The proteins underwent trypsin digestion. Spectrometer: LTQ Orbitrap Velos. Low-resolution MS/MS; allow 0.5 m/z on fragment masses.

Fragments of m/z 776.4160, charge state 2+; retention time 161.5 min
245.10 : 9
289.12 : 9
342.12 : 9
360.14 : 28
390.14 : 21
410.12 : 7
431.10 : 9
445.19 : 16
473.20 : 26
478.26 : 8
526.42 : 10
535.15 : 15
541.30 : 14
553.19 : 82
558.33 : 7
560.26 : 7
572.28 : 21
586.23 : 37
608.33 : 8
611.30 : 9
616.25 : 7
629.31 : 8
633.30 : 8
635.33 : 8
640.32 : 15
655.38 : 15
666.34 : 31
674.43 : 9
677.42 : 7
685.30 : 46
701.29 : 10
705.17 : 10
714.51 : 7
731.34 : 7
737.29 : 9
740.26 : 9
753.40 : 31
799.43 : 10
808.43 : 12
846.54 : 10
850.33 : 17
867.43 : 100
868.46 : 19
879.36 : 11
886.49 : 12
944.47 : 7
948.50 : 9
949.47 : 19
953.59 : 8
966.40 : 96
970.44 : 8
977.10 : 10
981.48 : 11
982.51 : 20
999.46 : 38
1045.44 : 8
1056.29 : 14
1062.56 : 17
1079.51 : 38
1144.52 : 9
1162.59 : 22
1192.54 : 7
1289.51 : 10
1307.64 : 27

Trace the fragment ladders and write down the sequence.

The precursor has m/z 776.4160 and charge 2+, which gives a neutral mass of 1550.817 Da.

Reading from the C-terminal end, the y series starts at water plus a proton (19.018):
y2 289.12: +270.10 = possibly N + R
y3 390.14: +101.02 = T
y4 553.19: +163.05 = Y
y5 666.34: +113.15 = L/I
y6 753.40: +87.06 = S
y7 867.43: +114.03 = N
y8 966.40: +98.97 = V
y9 1079.51: +113.11 = L/I
y10 1192.54: +113.03 = L/I
y11 1307.64: +115.10 = D
From the final y ion to the full peptide (MH+): 244.18 = possibly D + E, or F + P, or L/I + M, or M(+15.99) + P

The b-ion series, read from the N-terminus, with a start of 1.007 (one proton):
b2 245.10: +244.09 = possibly D + E, or F + P, or L/I + M, or M(+15.99) + P
b3 360.14: +115.04 = D
b4 473.20: +113.06 = L/I
b5 586.23: +113.03 = L/I
b6 685.30: +99.07 = V
b7 799.43: +114.13 = N
b8 886.49: +87.06 = S
b9 999.46: +112.97 = L/I
b10 1162.59: +163.13 = Y
From the final b ion to the full peptide (MH+, water subtracted): 371.22 = a stretch of undetermined residues

That gives {244.09}DLLVNSLYT{270.10}; these steps do not settle the rest. Leu and Ile weigh the same, so both are written L.

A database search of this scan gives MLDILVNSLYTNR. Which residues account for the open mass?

The gap of 244.09 is ML, calculated 244.125.
The gap of 270.10 is NR, calculated 270.144.
Calculated mass 1550.813 Da; observed 1550.817 Da.

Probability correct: 99%
Matched peaks:
245.10: b2
289.12: y2
342.12: b3-H2O
360.14: b3
390.14: y3
445.19: a4
473.20: b4
553.19: y4
558.33: a5
586.23: b5
666.34: y5
685.30: b6
753.40: y6
799.43: b7
850.33: y7-NH3
867.43: y7
868.46: y7 iso1
886.49: b8
966.40: y8
981.48: b9-H2O
982.51: b9-NH3
999.46: b9
1079.51: y9
1144.52: b10-H2O
1162.59: b10
1192.54: y10
1307.64: y11